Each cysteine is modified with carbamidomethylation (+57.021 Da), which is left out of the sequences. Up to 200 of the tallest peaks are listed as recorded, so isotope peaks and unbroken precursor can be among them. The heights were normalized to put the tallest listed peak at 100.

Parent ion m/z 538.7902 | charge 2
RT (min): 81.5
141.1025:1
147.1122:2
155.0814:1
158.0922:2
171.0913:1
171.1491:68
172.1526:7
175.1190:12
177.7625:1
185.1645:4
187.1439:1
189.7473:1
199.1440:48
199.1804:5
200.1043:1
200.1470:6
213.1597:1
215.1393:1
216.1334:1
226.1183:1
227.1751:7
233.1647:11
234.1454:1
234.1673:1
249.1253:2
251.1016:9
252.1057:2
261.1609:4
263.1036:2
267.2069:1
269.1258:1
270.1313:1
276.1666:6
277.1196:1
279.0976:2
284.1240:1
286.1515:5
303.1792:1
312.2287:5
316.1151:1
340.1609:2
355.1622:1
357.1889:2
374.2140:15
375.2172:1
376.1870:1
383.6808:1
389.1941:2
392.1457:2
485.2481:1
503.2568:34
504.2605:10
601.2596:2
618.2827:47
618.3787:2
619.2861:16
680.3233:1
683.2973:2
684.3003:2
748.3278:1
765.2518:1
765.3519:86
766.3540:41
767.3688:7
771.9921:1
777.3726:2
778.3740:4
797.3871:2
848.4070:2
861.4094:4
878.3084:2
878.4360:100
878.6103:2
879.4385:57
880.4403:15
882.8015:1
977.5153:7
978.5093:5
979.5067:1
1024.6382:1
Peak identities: 158.0922 y1-NH3, 171.1491 a2, 172.1526 a2 iso1, 175.1190 y1, 185.1645 internal-VI-CO, 199.1440 b2, 200.1043 internal-AQ, 200.1470 b2 iso1, 213.1597 internal-VI, 233.1647 internal-IF-CO, 234.1673 internal-IF-CO iso1, 261.1609 internal-IF, 263.1036 internal-FD, 286.1515 y2-NH3, 303.1792 y2, 312.2287 b3, 316.1151 internal-DEA, 357.1889 y3-NH3, 374.2140 y3, 375.2172 y3 iso1, 376.1870 internal-IFD, 392.1457 internal-FDE, 485.2481 y4-H2O, 503.2568 y4, 504.2605 y4 iso1, 601.2596 y5-NH3, 618.2827 y5, 619.2861 y5 iso1, 748.3278 y6-NH3, 765.3519 y6, 766.3540 y6 iso1, 861.4094 y7-NH3, 878.4360 y7, 879.4385 y7 iso1, 880.4403 y7 iso2
Match: VVIFDEAQR - 0.99
Modifications: none
Chemical formula: C48H77N13O15
Bond coverage: 7 of 8
From protein: Schlafen group 3-like DNA/RNA helicase domain-containing protein (Bd2676, Q6MJU2)
Protein positions: 331-339
Species: Bdellovibrio bacteriovorus
Measured neutral mass: 1075.566 Da

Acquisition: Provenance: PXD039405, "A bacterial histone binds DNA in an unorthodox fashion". Conditions of this sample: organism: Bdellovibrio bacteriovorus; material: cells; extract: whole cell extract; method: Q Exactive, HCD, 120 min gradient. Enzyme used for proteolysis: trypsin. For these spectra the fragmentation method was HCD.